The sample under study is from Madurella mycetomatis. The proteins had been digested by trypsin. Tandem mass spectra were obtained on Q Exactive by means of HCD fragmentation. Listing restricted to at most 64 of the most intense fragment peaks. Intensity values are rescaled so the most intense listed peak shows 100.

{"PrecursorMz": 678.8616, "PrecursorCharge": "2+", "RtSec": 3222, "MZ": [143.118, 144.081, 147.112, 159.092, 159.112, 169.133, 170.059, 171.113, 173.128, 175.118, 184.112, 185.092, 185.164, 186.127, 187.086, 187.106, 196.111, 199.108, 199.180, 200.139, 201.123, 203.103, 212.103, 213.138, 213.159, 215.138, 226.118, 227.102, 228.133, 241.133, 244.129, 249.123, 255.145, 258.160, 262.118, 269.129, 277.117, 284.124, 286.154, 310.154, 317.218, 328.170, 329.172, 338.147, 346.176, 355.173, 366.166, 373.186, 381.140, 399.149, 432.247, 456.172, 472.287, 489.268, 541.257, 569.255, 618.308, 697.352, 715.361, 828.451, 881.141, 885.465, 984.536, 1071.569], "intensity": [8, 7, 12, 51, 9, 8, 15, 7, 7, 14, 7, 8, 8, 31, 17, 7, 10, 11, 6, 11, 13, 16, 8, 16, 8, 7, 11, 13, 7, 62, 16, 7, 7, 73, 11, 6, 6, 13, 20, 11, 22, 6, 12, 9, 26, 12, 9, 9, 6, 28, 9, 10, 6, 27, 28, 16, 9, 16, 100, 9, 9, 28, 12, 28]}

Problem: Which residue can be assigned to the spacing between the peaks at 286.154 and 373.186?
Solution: Measured gap 87.032 versus residue mass 87.032: a match to serine (S).

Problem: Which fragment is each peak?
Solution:
m/z 143.12: GL-CO internal
m/z 147.11: y1
m/z 159.09: immonium W
m/z 159.11: VS-CO internal
m/z 171.11: GL internal
m/z 187.11: VS internal
m/z 199.11: PE-CO internal
m/z 226.12: SVG-H2O internal
m/z 227.10: PE internal
m/z 244.13: SVG internal
m/z 258.16: a2
m/z 284.12: PEG internal
m/z 286.15: b2
m/z 317.22: y3
m/z 355.17: b3-H2O
m/z 373.19: b3
m/z 399.15: PEGD internal
m/z 432.25: y4
m/z 456.17: PEGDG internal
m/z 489.27: y5
m/z 569.26: PEGDGI internal
m/z 618.31: y6
m/z 697.35: y7-H2O
m/z 715.36: y7
m/z 828.45: y8
m/z 885.47: y9
m/z 984.54: y10
m/z 1071.57: y11

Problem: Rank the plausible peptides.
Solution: WVSVGLPEGDGIK
Estimated probability: 0.99
Alternative assignments: none

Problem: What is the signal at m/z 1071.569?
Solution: What appears at m/z 1071.569 is y11, namely the last 11 residues (SVGLPEGDGIK), charge 1+.